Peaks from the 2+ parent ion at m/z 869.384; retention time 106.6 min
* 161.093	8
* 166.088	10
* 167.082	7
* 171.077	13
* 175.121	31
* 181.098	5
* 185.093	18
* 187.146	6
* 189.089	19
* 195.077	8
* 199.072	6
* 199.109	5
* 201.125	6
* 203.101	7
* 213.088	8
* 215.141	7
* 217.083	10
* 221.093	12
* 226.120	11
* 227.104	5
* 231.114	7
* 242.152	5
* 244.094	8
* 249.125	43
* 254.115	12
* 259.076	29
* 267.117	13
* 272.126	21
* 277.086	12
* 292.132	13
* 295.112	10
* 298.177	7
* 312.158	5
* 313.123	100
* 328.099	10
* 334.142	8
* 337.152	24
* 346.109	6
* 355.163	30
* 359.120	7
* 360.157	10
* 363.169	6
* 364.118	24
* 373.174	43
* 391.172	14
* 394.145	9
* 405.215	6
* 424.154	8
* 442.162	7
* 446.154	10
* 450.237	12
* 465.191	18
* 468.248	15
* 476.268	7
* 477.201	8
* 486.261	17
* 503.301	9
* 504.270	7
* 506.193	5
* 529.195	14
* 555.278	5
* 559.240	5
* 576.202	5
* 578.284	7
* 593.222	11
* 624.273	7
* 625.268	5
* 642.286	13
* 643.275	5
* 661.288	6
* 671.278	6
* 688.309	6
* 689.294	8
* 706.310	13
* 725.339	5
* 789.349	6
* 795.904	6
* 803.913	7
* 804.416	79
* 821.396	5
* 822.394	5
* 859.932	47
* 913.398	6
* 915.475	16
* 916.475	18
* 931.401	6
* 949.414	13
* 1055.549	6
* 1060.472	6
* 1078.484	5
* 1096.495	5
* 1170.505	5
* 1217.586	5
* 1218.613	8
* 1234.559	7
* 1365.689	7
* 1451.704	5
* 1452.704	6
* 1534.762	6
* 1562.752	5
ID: STTTLSDNEFLSEM[Oxidation]F
Posterior probability: 99%
Theoretical neutral mass: 1736.7451 Da
Backbone bonds with an ion: 8 of 14
Species: Bombyx mori
Identified fragments: 161.093 is a2 | 166.088 is y1 | 171.077 is b2-H2O | 189.089 is b2 | 249.125 is y2-CH4SO | 272.126 is b3-H2O | 295.112 is y2-H2O | 313.123 is y2 | 346.109 is internal-SEM[Oxidation]-H2O | 359.120 is internal-DNE | 364.118 is internal-SEM[Oxidation] | 373.174 is b4-H2O | 424.154 is y3-H2O | 442.162 is y3 | 446.154 is internal-SDNE | 477.201 is internal-LSEM[Oxidation] | 486.261 is b5-H2O | 504.270 is b5 | 506.193 is internal-DNEF | 529.195 is y4 | 578.284 is y5-CH4SO | 624.273 is y5-H2O | 642.286 is y5 | 688.309 is b7-H2O | 789.349 is y6 | 931.401 is b9-H2O | 949.414 is b9 | 1078.484 is b10-H2O | 1096.495 is b10 | 1170.505 is y10-CH4SO

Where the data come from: Sample from Bombyx mori. Protein digestion was performed with trypsin. Fragmentation by HCD; spectra measured on Orbitrap Exploris 480.